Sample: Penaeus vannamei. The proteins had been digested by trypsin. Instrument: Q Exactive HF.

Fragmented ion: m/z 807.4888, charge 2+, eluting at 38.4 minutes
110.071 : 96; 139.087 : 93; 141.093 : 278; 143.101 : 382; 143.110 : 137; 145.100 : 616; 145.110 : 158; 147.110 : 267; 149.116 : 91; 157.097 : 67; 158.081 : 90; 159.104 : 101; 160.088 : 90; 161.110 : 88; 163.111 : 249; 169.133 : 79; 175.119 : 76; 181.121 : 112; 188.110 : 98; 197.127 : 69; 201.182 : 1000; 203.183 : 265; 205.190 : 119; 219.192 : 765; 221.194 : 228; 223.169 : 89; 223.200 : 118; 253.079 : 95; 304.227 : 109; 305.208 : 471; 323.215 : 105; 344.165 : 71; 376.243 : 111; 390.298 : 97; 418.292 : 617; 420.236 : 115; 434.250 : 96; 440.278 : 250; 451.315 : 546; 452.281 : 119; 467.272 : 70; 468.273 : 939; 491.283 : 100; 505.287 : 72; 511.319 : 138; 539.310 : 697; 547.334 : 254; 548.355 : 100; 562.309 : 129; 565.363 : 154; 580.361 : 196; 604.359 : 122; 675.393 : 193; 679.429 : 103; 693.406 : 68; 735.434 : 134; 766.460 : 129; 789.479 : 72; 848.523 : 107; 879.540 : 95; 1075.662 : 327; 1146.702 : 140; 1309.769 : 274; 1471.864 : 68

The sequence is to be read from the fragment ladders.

For the precursor at m/z 807.4888 in charge state 2+, the neutral mass is 1612.963 Da.

y series, C-terminal end first, starting from the mass of water plus a proton (19.018):
y1 451.315: +432.297 = K(+304.21)
y2 580.361: +129.046 = E
y3 679.429: +99.068 = V
y4 766.460: +87.031 = S
y5 879.540: +113.080 = L/I
y7 1075.662: +196.122 = possibly P + V (order not shown)
y8 1146.702: +71.040 = A
Last y ion to whole peptide (MH+): 467.27 = Y with the terminal +304.21

b series, N-terminal end first, starting from the mass of a proton (1.007):
b1 468.273: +467.266 = Y with the terminal +304.21
b2 539.310: +71.037 = A
b4 735.434: +196.124 = possibly P + V (order not shown)
b5 848.523: +113.089 = L/I

From these steps alone: (itraq8)-YA[gap 196.124]LSVEK(itraq8). Any L could be I.

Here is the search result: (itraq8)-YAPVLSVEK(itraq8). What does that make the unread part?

196.124 = PV (calculated 196.121)
Peptide mass: 1612.965 Da (calculated).

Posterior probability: 99%
Ions assigned: b1 (468.273) | b2 (539.310) | y1 (451.315) | y7 (1075.662) | y5 2+ (440.278) | y2 (580.361) | y8 (1146.702) | a2 (511.319) | b4 (735.434) | y4 (766.460) | b5 (848.523) | y3 (679.429) | y5 (879.540)